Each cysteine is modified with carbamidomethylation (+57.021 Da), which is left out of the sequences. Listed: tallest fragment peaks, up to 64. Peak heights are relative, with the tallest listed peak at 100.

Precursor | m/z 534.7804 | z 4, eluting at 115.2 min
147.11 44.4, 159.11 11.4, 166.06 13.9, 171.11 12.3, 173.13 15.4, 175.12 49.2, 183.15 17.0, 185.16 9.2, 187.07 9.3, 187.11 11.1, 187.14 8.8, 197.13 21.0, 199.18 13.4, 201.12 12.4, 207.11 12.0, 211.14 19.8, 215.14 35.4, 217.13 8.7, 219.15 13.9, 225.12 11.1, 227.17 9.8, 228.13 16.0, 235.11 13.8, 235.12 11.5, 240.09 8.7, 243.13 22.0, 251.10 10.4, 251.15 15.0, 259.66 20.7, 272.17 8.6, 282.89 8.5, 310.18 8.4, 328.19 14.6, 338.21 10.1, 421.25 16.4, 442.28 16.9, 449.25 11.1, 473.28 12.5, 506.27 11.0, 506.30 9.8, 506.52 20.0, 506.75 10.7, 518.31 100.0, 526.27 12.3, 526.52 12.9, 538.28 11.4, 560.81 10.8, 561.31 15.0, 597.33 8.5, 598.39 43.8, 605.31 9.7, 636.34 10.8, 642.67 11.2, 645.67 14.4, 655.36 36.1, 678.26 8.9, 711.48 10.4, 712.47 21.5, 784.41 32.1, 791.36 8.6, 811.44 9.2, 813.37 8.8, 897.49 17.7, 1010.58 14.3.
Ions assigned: 175.12 -> y1, 421.25 -> y3, 518.31 -> y4, 259.66 -> y4^2, 655.36 -> y5, 328.19 -> y5^2, 784.41 -> y6, 897.49 -> y7, 449.25 -> y7^2, 1010.58 -> y8, 506.27 -> y17^4, 560.81 -> y9-H2O^2, 561.31 -> y9-NH3^2, 506.52 -> y17^4+i
Hits:
  NPETRPTAMQLLEHPFVR [probable]
Chemical formula: C94H150N28O27S
Calculated mass: 2135.0946 Da
Mass error: -1.0 ppm
Share of listed intensity explained: 35%
Bonds covered: 8 of 17
Taxon: Sparus aurata
Neutral mass: 2135.092 Da

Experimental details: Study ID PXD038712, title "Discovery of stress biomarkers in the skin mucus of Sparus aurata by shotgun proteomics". Species sampled: Sparus aurata. Sample details: material: skin mucus; treatment: hypoxia. Proteolytic enzyme: trypsin. Instrument | Q Exactive.